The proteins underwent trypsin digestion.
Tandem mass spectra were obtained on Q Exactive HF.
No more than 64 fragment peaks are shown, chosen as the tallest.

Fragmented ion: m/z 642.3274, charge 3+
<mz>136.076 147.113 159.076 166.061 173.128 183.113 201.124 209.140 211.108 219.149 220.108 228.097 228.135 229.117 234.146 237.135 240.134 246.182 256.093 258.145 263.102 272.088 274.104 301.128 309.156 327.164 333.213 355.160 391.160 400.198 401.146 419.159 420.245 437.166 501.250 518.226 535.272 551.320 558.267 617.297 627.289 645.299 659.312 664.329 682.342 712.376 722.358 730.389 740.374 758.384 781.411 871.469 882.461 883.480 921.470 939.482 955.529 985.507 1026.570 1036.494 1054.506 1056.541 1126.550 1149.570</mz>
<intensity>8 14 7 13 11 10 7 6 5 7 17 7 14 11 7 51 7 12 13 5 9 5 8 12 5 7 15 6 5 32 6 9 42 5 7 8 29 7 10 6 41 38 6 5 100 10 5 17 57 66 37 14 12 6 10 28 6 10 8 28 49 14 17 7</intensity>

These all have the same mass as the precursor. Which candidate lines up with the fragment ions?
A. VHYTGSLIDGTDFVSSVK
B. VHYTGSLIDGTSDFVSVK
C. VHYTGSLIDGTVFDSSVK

C, that is, VHYTGSLIDGTVFDSSVK.

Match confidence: firm, 99%
What each peak is: 682.342 y6, 758.384 b7, 740.374 b7-H2O, 237.135 b2, 1054.506 y10, 420.245 y4, 627.289 b6-H2O, 645.299 b6, 781.411 y7, 400.198 b3, 535.272 y5, 939.482 y9, 1036.494 y10-H2O, 730.389 a7, 1126.550 b11-H2O, 333.213 y3, 147.113 y1, 871.469 b8, 256.093 DGT-H2O internal, 882.461 y8, 301.128 HY internal, 246.182 y2, 173.128 SL-CO internal, 229.117 ID internal, 921.470 y9-H2O, 558.267 b5, 183.113 SL-H2O internal, 263.102 FD internal, 274.104 DGT internal, 136.076 immonium Y, 1149.570 y11-H2O, 501.250 b4, 201.124 SL internal, 159.076 TG internal, 240.134 GSL-H2O internal, 209.140 a2, 437.166 FDSS internal, 664.329 y6-H2O, 258.145 GSL internal